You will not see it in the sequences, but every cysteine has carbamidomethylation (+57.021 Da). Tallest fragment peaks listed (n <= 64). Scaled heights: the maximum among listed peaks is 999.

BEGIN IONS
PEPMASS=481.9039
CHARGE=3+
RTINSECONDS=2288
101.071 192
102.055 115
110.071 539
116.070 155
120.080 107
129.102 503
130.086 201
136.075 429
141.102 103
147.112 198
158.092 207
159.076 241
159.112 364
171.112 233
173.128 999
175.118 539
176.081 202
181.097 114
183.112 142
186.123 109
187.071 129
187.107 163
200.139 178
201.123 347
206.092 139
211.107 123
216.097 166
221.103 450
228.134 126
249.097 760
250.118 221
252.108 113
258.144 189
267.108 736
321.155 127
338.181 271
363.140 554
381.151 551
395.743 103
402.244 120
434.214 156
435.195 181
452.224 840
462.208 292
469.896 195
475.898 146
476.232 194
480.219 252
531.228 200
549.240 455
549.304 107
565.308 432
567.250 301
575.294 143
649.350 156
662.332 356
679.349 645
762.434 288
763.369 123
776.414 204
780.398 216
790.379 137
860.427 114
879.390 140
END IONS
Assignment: EHNVSPTNINYR
Estimated confidence: 0.99
Modified residues: none | Backbone bonds with an ion: 10 of 11 | Protein: S-methyl-5'-thioadenosine phosphorylase (Bm1716, A0A0K0J2R9) | Protein positions: 57-68 | Protein's organism: Brugia malayi | Residues the ladder does not order: E1-H2
Assigned peaks:
a1	102.055
H immonium	110.071
Y immonium	136.075
y1-NH3	158.092
VS-CO internal	159.112
y1	175.118
VS internal	187.107
NI-CO internal	200.139
TN internal	216.097
NI internal	228.134
b2-H2O	249.097
HN internal	252.108
b2	267.108
y2-NH3	321.155
y2	338.181
b3-H2O	363.140
b3	381.151
y3-H2O	434.214
y3-NH3	435.195
y3	452.224
b4-H2O	462.208
prec-H2O^3	475.898
prec-H2O^3 isotope	476.232
b4	480.219
b5-H2O	549.240
y4	565.308
b5	567.250
y5	679.349
y6-NH3	763.369
y6	780.398
y7-NH3	860.427
b8	879.390

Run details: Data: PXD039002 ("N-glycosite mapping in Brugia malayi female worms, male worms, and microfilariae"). Sample from Brugia malayi. The proteins underwent trypsin digestion. Acquisition details: instrument Q Exactive, fragmentation HCD.